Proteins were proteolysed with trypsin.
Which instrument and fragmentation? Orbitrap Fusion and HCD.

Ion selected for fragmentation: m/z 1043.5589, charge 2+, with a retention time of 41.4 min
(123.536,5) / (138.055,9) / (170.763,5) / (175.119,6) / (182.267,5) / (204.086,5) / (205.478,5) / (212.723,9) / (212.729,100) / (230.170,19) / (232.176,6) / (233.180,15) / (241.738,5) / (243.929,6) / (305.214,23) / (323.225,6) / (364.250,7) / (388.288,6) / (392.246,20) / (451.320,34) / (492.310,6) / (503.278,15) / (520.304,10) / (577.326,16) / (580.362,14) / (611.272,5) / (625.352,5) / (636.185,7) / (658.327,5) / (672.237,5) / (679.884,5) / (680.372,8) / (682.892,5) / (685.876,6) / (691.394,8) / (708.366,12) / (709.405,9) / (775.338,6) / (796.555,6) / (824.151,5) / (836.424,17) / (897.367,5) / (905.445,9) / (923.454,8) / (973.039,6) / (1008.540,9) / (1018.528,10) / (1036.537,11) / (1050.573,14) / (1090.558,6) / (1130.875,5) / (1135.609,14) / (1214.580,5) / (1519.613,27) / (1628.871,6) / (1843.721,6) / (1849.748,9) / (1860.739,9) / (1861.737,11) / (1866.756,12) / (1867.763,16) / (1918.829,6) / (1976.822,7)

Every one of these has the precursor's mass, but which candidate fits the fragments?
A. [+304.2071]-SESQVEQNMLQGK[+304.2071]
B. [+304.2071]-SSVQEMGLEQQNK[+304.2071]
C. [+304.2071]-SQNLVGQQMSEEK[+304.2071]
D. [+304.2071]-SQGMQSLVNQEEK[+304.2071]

D: [+304.2071]-SQGMQSLVNQEEK[+304.2071]. The number of matched b and y ions is 2 for A, 2 for B, 5 for C and 12 for D.

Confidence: very strong
Explained peaks:
ion	m/z
tag ion	305.214
a_1	364.250
b_1	392.246
y_1	451.320
a_2	492.310
b_2-NH3	503.278
b_2	520.304
b_3	577.326
y_2	580.362
a_4	680.372
y_3-H2O	691.394
b_4	708.366
y_3	709.405
b_5	836.424
b_6-H2O	905.445
b_6	923.454
a_7	1008.540
b_7-H2O	1018.528
b_7	1036.537
y_6	1050.573
b_8	1135.609